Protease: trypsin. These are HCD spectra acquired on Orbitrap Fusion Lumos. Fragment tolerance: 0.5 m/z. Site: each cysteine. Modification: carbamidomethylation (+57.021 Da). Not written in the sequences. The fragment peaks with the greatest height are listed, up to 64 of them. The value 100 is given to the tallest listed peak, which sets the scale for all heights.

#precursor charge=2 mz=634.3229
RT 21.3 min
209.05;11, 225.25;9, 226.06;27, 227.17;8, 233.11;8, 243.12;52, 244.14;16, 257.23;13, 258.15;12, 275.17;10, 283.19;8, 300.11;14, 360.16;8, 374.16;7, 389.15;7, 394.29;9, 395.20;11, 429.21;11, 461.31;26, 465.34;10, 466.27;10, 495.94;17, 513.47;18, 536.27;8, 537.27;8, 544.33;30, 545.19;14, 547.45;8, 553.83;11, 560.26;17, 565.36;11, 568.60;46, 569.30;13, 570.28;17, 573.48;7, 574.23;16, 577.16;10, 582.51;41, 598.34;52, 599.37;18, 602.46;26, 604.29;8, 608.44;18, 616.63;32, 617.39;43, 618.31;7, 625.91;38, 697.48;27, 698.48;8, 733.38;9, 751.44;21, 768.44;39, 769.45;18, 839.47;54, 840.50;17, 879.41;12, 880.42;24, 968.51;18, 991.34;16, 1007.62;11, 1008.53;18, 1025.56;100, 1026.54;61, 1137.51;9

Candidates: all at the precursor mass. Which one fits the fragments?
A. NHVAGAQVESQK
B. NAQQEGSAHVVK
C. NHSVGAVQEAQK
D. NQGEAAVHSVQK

Selected: D, NQGEAAVHSVQK.

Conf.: confident
Annotated peaks: [(275.17, "y2"), (374.16, "y3"), (461.31, "y4"), (598.34, "y5"), (697.48, "y6"), (768.44, "y7"), (839.47, "y8"), (968.51, "y9"), (1025.56, "y10"), (513.47, "y10++"), (243.12, "b2"), (300.11, "b3"), (429.21, "b4"), (257.23, "y2-H2O"), (751.44, "y7-NH3"), (1008.53, "y10-NH3"), (226.06, "b2-NH3"), (283.19, "b3-NH3"), (599.37, "y5 isotope"), (698.48, "y6 isotope"), (769.45, "y7 isotope"), (840.50, "y8 isotope"), (1026.54, "y10 isotope")]